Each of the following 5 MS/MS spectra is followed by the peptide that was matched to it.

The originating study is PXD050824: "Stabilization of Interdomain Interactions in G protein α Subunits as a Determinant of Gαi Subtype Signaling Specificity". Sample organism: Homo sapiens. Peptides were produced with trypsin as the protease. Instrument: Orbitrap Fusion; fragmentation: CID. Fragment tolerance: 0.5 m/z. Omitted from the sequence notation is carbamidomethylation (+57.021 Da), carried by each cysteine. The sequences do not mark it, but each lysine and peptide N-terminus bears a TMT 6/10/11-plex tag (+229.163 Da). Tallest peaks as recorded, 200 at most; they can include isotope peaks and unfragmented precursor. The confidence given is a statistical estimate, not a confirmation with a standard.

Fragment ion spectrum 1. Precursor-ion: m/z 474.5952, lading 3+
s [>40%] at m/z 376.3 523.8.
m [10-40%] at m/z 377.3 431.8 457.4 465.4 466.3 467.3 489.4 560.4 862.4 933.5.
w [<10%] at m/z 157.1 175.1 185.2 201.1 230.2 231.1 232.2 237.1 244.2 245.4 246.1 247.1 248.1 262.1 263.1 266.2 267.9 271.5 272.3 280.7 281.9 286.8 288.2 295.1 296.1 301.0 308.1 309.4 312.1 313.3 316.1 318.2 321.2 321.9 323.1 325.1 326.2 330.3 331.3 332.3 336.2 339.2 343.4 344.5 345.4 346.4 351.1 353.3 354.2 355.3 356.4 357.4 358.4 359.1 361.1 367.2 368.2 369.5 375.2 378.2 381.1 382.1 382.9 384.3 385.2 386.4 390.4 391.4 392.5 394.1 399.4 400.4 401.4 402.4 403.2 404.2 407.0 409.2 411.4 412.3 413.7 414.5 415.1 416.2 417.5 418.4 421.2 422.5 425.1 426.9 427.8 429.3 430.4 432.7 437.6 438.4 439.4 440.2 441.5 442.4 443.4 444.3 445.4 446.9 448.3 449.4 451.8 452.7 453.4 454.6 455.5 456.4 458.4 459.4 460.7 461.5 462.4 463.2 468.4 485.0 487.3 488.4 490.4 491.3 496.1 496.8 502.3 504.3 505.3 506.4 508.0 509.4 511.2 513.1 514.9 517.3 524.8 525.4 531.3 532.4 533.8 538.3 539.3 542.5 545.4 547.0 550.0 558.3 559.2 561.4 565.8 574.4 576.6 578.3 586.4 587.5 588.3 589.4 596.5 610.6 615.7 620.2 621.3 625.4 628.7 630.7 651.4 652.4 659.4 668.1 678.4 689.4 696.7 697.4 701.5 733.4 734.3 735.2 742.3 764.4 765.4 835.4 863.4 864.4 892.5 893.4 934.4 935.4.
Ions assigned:
  280.7 y(3)++
  345.4 y(4)++
  367.2 b(4)++
  376.3 y(1)
  377.3 y(1) 13C
  431.8 b(5)++
  467.3 b(6)++
  489.4 y(2)
  490.4 y(2) 13C
  505.3 b(2)
  506.4 b(2) 13C
  523.8 b(7)++
  560.4 y(3)
  561.4 y(3) 13C
  620.2 b(3)
  621.3 b(3) 13C
  689.4 y(4)
  733.4 b(4)
  734.3 b(4) 13C
  862.4 b(5)
  863.4 b(5) 13C
  933.5 b(6)
  934.4 b(6) 13C
Best hit: CDDLEALK (near certain, 99%)
PTMs: only the fixed ones; Chemical formula: C55[13C]8H106N12[15N]2O20S; Calculated monoisotopic mass: 1420.7638 Da; Share of listed intensity explained: 53%; Neutral mass: 1420.764 Da

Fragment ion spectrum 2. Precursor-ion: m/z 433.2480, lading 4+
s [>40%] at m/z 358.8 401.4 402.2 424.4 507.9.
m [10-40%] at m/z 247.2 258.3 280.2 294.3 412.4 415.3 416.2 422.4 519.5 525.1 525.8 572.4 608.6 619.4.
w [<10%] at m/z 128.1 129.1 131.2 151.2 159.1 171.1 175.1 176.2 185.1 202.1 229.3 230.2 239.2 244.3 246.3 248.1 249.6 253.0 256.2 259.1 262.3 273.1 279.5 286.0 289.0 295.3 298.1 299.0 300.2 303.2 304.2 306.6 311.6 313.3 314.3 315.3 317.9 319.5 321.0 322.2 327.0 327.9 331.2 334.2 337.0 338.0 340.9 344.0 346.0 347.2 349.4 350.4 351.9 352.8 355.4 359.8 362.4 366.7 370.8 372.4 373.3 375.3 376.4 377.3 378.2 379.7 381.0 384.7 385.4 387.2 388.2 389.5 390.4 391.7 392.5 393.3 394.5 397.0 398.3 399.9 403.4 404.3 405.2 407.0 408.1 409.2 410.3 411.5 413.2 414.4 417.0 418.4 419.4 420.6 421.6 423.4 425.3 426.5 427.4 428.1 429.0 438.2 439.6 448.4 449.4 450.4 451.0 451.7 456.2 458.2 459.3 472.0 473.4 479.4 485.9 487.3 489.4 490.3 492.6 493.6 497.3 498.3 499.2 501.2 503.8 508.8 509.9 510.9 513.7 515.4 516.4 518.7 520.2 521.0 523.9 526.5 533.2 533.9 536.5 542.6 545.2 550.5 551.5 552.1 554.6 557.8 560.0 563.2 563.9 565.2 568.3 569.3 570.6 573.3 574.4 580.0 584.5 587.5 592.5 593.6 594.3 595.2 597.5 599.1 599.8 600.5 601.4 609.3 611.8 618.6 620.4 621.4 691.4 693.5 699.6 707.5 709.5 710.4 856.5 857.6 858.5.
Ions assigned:
  175.1 y(1)
  258.3 y(4)++
  294.3 b(1)++
  358.8 y(6)++
  418.4 y(3)
  429.0 parent-H2O++++
  507.9 b(5)++
  519.5 b(10)+++
  542.6 b(6)-H2O++
  572.4 y(10)++
  608.6 b(7)++
Best hit: KPTNDSNPSRR (near certain, 99%)
PTMs: only the fixed ones; Chemical formula: C66[13C]8H126N22[15N]2O23; Calculated monoisotopic mass: 1728.9637 Da; Share of listed intensity explained: 30%; Neutral mass: 1728.963 Da

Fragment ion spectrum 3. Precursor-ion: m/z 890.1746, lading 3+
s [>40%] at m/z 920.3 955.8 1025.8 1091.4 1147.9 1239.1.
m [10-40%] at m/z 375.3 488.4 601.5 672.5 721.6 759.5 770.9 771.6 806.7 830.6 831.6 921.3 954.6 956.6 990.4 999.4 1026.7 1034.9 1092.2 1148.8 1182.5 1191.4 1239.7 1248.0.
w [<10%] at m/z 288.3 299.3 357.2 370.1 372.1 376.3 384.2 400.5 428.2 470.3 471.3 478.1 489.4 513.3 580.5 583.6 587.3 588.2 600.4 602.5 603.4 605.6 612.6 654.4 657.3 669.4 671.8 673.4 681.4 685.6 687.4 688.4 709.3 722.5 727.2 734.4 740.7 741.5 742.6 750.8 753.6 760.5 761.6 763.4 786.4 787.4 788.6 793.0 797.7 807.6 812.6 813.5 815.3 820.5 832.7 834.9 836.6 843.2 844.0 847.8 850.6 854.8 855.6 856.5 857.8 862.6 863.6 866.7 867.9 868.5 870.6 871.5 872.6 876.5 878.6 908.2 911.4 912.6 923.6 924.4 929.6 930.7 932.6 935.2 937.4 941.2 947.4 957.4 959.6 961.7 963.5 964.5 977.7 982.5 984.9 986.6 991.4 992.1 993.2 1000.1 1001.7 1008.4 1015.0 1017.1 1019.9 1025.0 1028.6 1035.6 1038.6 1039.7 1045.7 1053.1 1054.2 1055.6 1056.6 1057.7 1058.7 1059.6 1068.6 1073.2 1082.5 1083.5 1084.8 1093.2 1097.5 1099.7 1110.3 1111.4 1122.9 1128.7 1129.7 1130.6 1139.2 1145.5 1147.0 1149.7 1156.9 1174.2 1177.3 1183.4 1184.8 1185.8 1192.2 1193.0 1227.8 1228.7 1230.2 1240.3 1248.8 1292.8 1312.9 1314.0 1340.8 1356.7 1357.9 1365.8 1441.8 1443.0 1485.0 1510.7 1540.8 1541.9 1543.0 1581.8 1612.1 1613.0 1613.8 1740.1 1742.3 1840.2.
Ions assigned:
  288.3 y(2)
  375.3 y(3)
  376.3 y(3) 13C
  470.3 y(4)-H2O
  471.3 y(4)-H2O 13C
  488.4 y(4)
  489.4 y(4) 13C
  513.3 b(3)
  600.4 b(4)
  601.5 y(5)
  602.5 y(5) 13C
  672.5 y(6)
  673.4 y(6) 13C
  687.4 b(5)
  688.4 b(5) 13C
  721.6 b(12)++
  741.5 y(7)-H2O
  742.6 y(7)-H2O 13C
  759.5 y(7)
  760.5 y(7) 13C
  770.9 b(13)++
  806.7 b(14)++
  830.6 y(8)
  831.6 y(8) 13C
  855.6 b(7)
  856.5 b(7) 13C
  870.6 b(15)++
  920.3 b(16)++
  929.6 y(9)
  930.7 y(9) 13C
  954.6 b(8)
  955.8 b(17)++
  999.4 b(18)++
  1025.8 b(19)-H2O++
  1034.9 b(19)++ or y(20)++
  1055.6 b(9)
  1056.6 b(9) 13C
  1057.7 y(10)
  1058.7 y(10) 13C
  1091.4 b(20)++
  1128.7 y(11)
  1129.7 y(11) 13C
  1147.9 b(21)++
  1191.4 b(22)++
  1227.8 y(12)
  1228.7 y(12) 13C
  1239.1 b(23)-H2O++
  1248.0 b(23)++
  1540.8 b(13)
  1541.9 b(13) 13C
  1612.1 b(14)
  1613.0 b(14) 13C
Best hit: AVLSSPAVTEQEVAQVASAILSLR (near certain, 99%)
PTMs: only the fixed ones; Chemical formula: C114[13C]4H203N30[15N]O38; Calculated monoisotopic mass: 2667.5010 Da; Share of listed intensity explained: 69%; Neutral mass: 2667.502 Da

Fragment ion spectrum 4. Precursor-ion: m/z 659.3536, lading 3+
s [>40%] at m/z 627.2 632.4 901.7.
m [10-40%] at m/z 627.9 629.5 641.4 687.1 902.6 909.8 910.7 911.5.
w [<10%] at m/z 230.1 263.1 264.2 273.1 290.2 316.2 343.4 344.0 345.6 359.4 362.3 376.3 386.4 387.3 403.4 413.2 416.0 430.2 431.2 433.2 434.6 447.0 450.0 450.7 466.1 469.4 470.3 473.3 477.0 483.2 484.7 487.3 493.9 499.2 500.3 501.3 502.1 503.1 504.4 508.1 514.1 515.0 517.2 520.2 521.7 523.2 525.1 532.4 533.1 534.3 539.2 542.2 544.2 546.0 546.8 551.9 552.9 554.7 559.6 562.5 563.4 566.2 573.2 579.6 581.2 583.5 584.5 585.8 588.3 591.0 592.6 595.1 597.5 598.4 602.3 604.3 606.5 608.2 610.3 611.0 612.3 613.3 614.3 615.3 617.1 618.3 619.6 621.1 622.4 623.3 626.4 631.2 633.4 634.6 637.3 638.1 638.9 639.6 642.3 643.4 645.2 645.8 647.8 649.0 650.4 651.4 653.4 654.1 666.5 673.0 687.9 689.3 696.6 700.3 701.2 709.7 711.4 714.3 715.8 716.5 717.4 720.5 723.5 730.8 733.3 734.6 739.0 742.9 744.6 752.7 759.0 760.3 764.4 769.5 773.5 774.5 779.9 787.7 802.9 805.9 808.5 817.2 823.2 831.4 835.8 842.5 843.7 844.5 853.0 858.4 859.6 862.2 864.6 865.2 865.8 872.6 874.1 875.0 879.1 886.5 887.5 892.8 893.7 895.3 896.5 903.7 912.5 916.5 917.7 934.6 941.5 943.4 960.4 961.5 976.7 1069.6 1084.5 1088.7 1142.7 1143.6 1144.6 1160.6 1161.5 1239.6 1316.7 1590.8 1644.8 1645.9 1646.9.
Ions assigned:
  344.0 b(1)
  431.2 b(2)
  532.4 b(3)
  546.0 y(7)++
  604.3 y(5)
  610.3 y(8)++
  632.4 a(4)
  687.1 b(8)++
  733.3 y(6)
  787.7 b(10)++
  817.2 y(12)++
  886.5 b(6)
  887.5 b(6) 13C
  901.7 b(12)++
Best hit: NSTQPEKESNLDR (near certain, 99%)
PTMs: only the fixed ones; Chemical formula: C76[13C]8H140N22[15N]2O30; Calculated monoisotopic mass: 1975.0376 Da; Share of listed intensity explained: 25%; Neutral mass: 1975.039 Da

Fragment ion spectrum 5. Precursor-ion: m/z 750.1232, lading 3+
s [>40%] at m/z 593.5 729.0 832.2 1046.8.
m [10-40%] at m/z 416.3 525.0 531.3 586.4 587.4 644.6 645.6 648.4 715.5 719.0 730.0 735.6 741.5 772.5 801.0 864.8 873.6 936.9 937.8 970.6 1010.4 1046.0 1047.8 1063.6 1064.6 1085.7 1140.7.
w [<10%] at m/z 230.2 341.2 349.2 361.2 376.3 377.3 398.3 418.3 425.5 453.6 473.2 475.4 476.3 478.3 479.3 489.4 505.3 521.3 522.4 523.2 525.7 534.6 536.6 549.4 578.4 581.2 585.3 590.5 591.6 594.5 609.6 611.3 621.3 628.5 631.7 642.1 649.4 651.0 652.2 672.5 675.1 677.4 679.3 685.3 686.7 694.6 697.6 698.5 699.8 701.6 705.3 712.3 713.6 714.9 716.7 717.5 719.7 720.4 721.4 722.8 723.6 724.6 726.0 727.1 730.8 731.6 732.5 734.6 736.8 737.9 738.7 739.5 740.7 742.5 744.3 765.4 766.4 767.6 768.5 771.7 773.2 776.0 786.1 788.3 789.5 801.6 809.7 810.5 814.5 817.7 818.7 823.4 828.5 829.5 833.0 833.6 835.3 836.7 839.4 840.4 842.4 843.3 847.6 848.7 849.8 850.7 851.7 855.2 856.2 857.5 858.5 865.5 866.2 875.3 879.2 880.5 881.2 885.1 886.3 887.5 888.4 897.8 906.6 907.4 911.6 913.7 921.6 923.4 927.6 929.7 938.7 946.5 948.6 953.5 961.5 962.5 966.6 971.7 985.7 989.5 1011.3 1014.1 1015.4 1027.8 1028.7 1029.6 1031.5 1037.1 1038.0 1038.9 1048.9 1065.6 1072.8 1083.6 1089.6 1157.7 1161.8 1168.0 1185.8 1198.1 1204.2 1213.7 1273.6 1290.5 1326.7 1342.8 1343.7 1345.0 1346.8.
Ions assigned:
  376.3 y(1)
  478.3 b(2)
  479.3 b(2) 13C
  489.4 y(2)
  531.3 b(3)-H2O
  549.4 b(3)
  586.4 y(3)
  587.4 y(3) 13C
  593.5 y(6)++
  648.4 b(4)
  715.5 y(4)
  767.6 b(10)++
  801.0 y(10)++
  832.2 b(11)++
  886.3 y(12)++
  936.9 y(13)++ or b(13)++
  948.6 b(7)
  1063.6 b(8)
  1064.6 b(8) 13C
  1072.8 y(5)
  1185.8 y(6)
Best hit: FTAVAQTDLKEPLK (near certain, 99%)
PTMs: only the fixed ones; Chemical formula: C95[13C]12H177N20[15N]3O28; Calculated monoisotopic mass: 2247.3447 Da; Share of listed intensity explained: 24%; Neutral mass: 2247.348 Da